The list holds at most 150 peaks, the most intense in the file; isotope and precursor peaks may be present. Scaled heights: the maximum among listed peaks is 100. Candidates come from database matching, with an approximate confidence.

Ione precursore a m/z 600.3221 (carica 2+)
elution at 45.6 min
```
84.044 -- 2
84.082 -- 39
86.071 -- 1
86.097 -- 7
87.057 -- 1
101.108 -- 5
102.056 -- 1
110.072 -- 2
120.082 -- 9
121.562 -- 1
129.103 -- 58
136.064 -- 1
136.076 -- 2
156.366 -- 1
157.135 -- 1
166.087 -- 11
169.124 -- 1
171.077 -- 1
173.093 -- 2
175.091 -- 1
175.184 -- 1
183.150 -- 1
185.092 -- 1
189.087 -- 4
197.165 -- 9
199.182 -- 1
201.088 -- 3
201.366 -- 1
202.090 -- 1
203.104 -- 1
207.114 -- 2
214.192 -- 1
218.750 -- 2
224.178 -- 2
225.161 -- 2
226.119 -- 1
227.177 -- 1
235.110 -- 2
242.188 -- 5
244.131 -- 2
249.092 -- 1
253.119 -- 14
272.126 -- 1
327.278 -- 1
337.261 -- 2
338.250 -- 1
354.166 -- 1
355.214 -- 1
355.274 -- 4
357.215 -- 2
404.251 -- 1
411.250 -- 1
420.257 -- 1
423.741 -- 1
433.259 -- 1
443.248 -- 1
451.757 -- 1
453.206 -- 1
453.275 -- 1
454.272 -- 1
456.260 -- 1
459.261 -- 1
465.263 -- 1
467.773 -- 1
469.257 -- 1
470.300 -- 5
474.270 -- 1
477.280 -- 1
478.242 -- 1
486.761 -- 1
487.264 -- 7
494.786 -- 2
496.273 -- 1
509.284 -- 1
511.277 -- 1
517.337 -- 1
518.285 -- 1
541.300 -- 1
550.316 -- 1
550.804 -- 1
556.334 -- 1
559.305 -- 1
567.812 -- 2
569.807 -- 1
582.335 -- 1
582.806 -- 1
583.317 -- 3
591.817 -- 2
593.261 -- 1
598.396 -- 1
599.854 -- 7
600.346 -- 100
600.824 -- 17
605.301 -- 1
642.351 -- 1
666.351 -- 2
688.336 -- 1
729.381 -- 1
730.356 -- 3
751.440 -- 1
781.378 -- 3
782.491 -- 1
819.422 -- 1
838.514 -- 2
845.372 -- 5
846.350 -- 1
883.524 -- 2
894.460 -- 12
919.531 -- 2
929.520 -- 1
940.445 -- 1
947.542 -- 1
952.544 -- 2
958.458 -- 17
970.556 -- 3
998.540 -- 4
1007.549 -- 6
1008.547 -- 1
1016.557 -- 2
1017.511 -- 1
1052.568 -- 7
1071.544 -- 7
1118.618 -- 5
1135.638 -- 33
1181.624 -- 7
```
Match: KLLDKM(ox)TTSF
Match confidence: 0.99
Modified residues: oxidation on M6
Theoretical neutral mass: 1198.6268 Da
Precursor mass error: +2.4 ppm
Source protein: Large ribosomal subunit protein bL35m (MRPL35, Q9NZE8)
Residues: 156-165
Stretches of unproven order: M6-T7
Annotated peaks:
imm K-NH3	84.082
y8	958.458
y2	253.119
y8-CH4SO	894.460
y1	166.087
imm F	120.082
imm L/I	86.097
y9	1071.544
y9-CH4SO	1007.549
b4	470.300
y7	845.372
b2	242.188
a1	101.108
b3	355.274
b9-CH4SO	970.556
y6	730.356
y7-CH4SO	781.378
b8-CH4SO	883.524
prec-NH3++	591.817
b2-H2O	224.178
y6-CH4SO	666.351
b2-NH3	225.161
y2-H2O	235.110
b9-H2O	1016.557
internal LDK	357.215
b3-H2O	337.261
b8-H2O	929.520
b5	598.396
b8-H2O++	465.263
a2	214.192
y3	354.166
y8-H2O	940.445
b8++	474.270
b4-NH3	453.275
b3-NH3	338.250
a3	327.278
b7++	423.741
y9-CH4SO M+1	1008.547

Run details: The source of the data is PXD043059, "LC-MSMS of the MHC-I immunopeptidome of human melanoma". Sample organism: Homo sapiens. Conditions of this sample: extract: MHC class I immunoprecipitated peptides. Measurement was carried out with no protease digestion. MS instrument: orbitrap.